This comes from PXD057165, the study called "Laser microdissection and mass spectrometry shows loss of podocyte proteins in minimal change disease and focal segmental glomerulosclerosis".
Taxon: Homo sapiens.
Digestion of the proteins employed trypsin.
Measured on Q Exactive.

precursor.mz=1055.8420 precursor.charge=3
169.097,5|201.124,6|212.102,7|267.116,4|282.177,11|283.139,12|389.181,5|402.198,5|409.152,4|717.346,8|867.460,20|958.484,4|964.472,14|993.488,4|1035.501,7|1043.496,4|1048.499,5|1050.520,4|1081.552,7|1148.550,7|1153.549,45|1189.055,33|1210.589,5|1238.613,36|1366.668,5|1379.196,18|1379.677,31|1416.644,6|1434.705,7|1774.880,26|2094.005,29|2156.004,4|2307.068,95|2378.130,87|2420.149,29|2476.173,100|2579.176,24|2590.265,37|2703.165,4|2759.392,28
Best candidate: YMNPAIVAPDGFDIIDMTAGGQINSDQRR
Confidence: fairly confident
Theoretical neutral mass: 3164.5019 Da | Error: +0.7 ppm | Explained intensity: 42% | Protein match: Ras GTPase-activating-like protein IQGAP2 (IQGAP2, Q13576) | Location: 1108-1136
Identified fragments:
717.346 → y13++
1774.880 → y16
2094.005 → y19
1153.549 → y21++
1189.055 → y22++
2476.173 → y23
1238.613 → y23++
1379.196 → y26++
409.152 → b3
1416.644 → y13-NH3
267.116 → a2
282.177 → internal PAI
283.139 → internal NPA